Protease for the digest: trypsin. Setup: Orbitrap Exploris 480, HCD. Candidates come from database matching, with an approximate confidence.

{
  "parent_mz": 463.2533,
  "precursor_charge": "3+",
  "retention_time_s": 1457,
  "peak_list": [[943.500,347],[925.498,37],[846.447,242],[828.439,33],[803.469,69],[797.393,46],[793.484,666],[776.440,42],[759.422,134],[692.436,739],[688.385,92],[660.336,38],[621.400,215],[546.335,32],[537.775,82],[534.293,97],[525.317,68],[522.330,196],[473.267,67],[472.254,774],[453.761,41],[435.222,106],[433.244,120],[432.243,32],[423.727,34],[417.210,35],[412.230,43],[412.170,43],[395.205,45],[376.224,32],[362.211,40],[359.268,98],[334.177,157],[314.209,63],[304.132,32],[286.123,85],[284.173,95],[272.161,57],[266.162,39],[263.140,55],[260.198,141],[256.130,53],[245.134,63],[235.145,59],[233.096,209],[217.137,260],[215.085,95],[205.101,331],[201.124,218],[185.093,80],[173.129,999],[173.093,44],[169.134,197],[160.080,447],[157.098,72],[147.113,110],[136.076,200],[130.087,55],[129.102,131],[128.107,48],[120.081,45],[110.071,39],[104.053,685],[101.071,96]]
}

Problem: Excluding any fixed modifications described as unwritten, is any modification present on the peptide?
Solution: No modification to report.

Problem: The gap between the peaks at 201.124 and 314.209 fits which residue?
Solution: The spacing comes out at 113.085. That corresponds to leucine or isoleucine (L/I), residue mass 113.084.

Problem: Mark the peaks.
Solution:
imm. Q: 101.07
imm. M: 104.05
imm. H: 110.07
y1-18: 129.10
y1-17: 130.09
imm. Y: 136.08
y1: 147.11
int PS-28: 157.10
a2: 173.13
int PS: 185.09
b2: 201.12
int LM-28: 217.14
int LM: 245.13
int PSA: 256.13
y2-18: 266.16
y2: 284.17
b3: 314.21
y3-17: 395.21
y3: 412.23
y7^2+: 423.73
int SAYI: 435.22
y8^2+: 472.25
y4: 525.32
y9^2+: 537.78
int PSAYIQ: 660.34
y5: 688.39
y6: 759.42
y7-18: 828.44
y7: 846.45
y8-18: 925.50
y8: 943.50

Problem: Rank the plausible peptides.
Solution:
* TVLMPSAYIQHK (99%)
Likely co-fragmented peptide: MTAVYVLK, charge 2, m/z 462.77; its peaks: b2 233.10, y2 260.20, b3 304.13, y3 359.27, y4 522.33, y5 621.40, y6 692.44, y7 793.48